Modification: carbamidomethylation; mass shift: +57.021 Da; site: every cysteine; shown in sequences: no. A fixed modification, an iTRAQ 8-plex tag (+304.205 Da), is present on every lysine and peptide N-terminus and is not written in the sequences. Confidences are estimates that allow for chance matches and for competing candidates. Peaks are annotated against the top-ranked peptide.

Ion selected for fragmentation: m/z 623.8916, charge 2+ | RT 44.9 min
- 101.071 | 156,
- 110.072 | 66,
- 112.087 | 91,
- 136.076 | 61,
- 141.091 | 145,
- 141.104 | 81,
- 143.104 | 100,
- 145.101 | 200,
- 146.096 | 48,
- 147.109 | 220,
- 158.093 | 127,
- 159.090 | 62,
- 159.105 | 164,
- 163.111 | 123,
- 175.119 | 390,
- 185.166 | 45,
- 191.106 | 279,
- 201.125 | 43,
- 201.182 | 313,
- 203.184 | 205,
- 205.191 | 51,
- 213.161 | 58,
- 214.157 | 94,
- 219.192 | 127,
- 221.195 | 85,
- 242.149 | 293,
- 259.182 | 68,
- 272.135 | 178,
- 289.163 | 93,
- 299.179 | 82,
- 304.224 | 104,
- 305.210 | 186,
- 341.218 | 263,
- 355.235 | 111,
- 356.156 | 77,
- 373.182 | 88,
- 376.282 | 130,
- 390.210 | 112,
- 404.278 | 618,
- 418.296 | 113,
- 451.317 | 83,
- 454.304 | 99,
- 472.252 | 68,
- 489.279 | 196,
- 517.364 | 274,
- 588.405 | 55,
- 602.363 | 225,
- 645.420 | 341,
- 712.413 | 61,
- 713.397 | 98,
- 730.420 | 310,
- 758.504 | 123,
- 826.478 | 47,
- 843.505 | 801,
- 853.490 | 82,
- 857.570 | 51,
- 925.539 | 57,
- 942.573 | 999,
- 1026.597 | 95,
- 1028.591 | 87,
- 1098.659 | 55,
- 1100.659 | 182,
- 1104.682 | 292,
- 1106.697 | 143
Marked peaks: y1 +R 175.119; y2 +N 289.163; y3 +T 390.210; y4 +V 489.279; y5 +I 602.363; y6 +Q 730.420; y7 +L 843.505; b1 +V 404.278; b2 +L 517.364; b3 +Q 645.420; b4 +I 758.504; b5 +V 857.570; y1-NH3 158.093; y2-NH3 272.135; y3-NH3 373.182; y4-NH3 472.252; y6-H2O 712.413; y6-NH3 713.397; y7-NH3 826.478; a1 376.282; int IV-CO 185.166; int VT 201.125; int IV 213.161; int LQ-CO 214.157; int LQ 242.149; int QIV 341.218; int LQI 355.235; int LQIV 454.304; immonium Q 101.071; immonium R-NH3 112.087; intact tag 305.210
Likeliest peptide: VLQIVTNR - very high, 99%
Theoretical neutral mass: 1245.7712 Da
Precursor error: -2.0 ppm
Intensity explained: 54%
Backbone bonds with an ion: 7 of 7
Order taken from the database: none

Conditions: This sample is of Capra hircus origin. Sample conditions: strain: Anhui white goat; material: ovary; itraq mix: prepubertal and pubertal ovaries. The proteins had been digested by trypsin. Tandem mass spectra were obtained on Q Exactive HF.